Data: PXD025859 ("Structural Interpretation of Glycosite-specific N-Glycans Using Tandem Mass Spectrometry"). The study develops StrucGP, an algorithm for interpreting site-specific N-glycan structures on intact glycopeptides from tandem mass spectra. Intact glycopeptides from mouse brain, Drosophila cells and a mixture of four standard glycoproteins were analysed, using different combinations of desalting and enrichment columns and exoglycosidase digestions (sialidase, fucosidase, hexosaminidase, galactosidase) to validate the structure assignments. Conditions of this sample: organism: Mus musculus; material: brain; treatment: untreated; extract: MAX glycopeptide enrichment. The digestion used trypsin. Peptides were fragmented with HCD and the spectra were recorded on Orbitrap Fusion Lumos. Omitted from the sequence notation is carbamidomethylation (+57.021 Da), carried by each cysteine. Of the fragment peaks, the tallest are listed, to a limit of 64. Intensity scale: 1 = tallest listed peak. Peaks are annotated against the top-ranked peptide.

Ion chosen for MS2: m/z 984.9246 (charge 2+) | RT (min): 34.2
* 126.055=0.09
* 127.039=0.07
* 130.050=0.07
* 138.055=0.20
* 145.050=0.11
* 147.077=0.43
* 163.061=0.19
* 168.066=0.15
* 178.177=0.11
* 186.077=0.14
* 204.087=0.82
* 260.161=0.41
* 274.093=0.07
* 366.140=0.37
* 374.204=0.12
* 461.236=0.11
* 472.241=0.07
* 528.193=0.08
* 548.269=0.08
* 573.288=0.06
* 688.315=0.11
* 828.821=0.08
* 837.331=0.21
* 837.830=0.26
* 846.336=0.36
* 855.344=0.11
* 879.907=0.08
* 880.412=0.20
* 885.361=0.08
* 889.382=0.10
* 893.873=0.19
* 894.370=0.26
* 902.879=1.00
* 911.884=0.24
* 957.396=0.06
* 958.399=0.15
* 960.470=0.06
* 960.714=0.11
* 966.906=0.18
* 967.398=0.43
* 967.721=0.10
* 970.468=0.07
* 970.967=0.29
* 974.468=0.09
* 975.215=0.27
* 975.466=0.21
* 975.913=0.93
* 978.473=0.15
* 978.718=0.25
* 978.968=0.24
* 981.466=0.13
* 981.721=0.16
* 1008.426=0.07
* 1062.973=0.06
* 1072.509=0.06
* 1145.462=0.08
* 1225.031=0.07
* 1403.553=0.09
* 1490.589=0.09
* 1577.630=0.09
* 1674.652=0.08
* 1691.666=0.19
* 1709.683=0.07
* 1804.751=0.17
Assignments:
147.08 y(1) +Q
260.16 y(2) +I
374.20 y(3) +N
461.24 y(4) +S
548.27 y(5) +S
1008.43 y(10)
472.24 b(5)
573.29 b(6) +T
688.32 b(7) +N(deam)
1709.68 b(18)
130.05 y(1)-17
1145.46 b(12)-18
1403.55 b(15)-18
1490.59 b(16)-18
1577.63 b(17)-18
1691.67 b(18)-18
1804.75 b(19)-18
975.91 prec-18^2
First choice: ALASETN(deam)GTDSN(deam)GSNSSNIQ - 80% / ALASETN(deam)GTDSNGSN(deam)SSNIQ - 5%
Positional isomers that this scan does not fully resolve.
Measured neutral mass: 1967.835 Da